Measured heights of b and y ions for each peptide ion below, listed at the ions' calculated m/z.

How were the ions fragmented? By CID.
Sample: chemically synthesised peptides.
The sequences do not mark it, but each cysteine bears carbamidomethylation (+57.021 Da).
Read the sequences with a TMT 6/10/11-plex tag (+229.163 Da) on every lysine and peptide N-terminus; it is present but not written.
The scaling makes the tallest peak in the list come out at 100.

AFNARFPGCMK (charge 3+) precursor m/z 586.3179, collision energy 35
301.207 → 18 [b1]
334.177 → 3 [y3(2+)]
376.276 → 54 [y1]
395.232 → 97 [b5(2+)]
411.214 → 52 [y5(2+)]
448.276 → 14 [b2]
468.766 → 19 [b6(2+)]
484.748 → 21 [y6(2+)]
507.316 → 34 [y2]
517.293 → 4 [b7(2+)]
545.803 → 11 [b8(2+)]
562.319 → 34 [b3]
598.318 → 12 [y8(2+)]
625.819 → 13 [b9(2+)]
633.356 → 15 [b4]
655.339 → 25 [y9(2+)]
667.347 → 24 [y3]
691.339 → 15 [b10(2+)]
724.368 → 41 [y4]
728.873 → 62 [y10(2+)]
789.457 → 4 [b5]
821.421 → 100 [y5]
936.525 → 5 [b6]
968.490 → 25 [y6]
1381.671 → 2 [b10]

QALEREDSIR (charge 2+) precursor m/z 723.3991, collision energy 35
288.203 → 1 [y2]
310.156 → 2 [y5(2+)]
358.229 → 7 [b1]
375.235 → 70 [y3]
429.266 → 6 [b2]
490.262 → 19 [y4]
536.285 → 12 [b7(2+)]
542.350 → 4 [b3]
544.788 → 2 [y9(2+)]
579.801 → 4 [b8(2+)]
619.305 → 6 [y5]
636.343 → 9 [b9(2+)]
671.393 → 27 [b4]
775.406 → 11 [y6]
827.494 → 4 [b5]
904.448 → 1 [y7]
956.536 → 14 [b6]
1017.532 → 1 [y8]
1071.563 → 100 [b7]
1088.569 → 2 [y9]
1158.595 → 4 [b8]
1271.679 → 14 [b9]

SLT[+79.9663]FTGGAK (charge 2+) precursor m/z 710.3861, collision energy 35
317.202 → 6 [b1]
376.276 → 17 [y1]
430.286 → 12 [b2]
447.313 → 5 [y2]
504.334 → 10 [y3]
561.356 → 29 [y4]
611.300 → 7 [b3]
758.369 → 2 [b4]
809.472 → 100 [y6]
859.416 → 3 [b5]
916.438 → 3 [b6]
973.459 → 4 [b7]
990.486 → 3 [y7]
1044.496 → 7 [b8]
1103.570 → 2 [y8]

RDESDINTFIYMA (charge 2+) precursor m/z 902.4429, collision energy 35
384.159 → 2 [y3]
386.271 → 2 [b1]
501.298 → 5 [b2]
530.267 → 3 [b7(2+)]
580.791 → 7 [b8(2+)]
630.341 → 2 [b3]
654.325 → 34 [b9(2+)]
710.867 → 62 [b10(2+)]
792.399 → 100 [b11(2+)]
832.400 → 25 [b5]
857.919 → 51 [b12(2+)]
859.402 → 2 [y7]
945.484 → 5 [b6]
972.486 → 2 [y8]
1059.527 → 5 [b7]
1160.574 → 3 [b8]
1307.643 → 9 [b9]
1420.727 → 15 [b10]
1583.790 → 5 [b11]

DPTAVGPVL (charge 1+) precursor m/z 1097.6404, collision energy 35
345.197 → 14 [b1]
484.313 → 3 [y5]
543.298 → 11 [b3]
614.335 → 55 [b4]
713.403 → 100 [b5]
753.451 → 24 [y8]
770.425 → 43 [b6]
867.477 → 5 [b7]
966.546 → 61 [b8]